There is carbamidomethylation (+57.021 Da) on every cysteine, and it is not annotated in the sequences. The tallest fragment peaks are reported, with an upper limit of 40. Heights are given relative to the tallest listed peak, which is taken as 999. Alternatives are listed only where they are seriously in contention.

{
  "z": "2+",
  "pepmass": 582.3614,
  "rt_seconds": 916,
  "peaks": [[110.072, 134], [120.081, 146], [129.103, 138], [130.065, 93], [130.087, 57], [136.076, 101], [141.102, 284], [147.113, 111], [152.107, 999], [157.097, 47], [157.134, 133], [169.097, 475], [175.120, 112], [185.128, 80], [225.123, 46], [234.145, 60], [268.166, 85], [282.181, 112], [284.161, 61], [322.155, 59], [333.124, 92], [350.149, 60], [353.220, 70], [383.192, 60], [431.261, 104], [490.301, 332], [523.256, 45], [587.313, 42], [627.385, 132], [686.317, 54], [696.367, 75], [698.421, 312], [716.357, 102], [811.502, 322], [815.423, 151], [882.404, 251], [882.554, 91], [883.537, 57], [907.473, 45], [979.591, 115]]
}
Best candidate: IAPAIAK[Crotonyl]GQVK (0.99)
Mods: crotonylation on K7 | Formula: C54H94N14O14 | Precursor mass error: +0.7 ppm | Share of listed intensity explained: 35% | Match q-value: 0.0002 | Observed mass: 1162.708 Da | Stretches of unproven order: I1-A2, G8-V10
Fragment matches: y9++ at 490.30; y7 at 811.50; y6 at 698.42; y1-H2O at 129.10; a2 at 157.13; y5 at 627.39; y9 at 979.59; b3 at 282.18; y1 at 147.11; y4 at 431.26; b2 at 185.13; b4 at 353.22; y1-NH3 at 130.09

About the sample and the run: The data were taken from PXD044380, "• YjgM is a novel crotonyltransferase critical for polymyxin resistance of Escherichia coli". Organism(s): Escherichia coli. Conditions of this sample: material: whole-cell protein; genotype: wild type; extract: crotonyl-lysine peptide enrichment. The sample was digested using trypsin. Acquired on Q Exactive with HCD.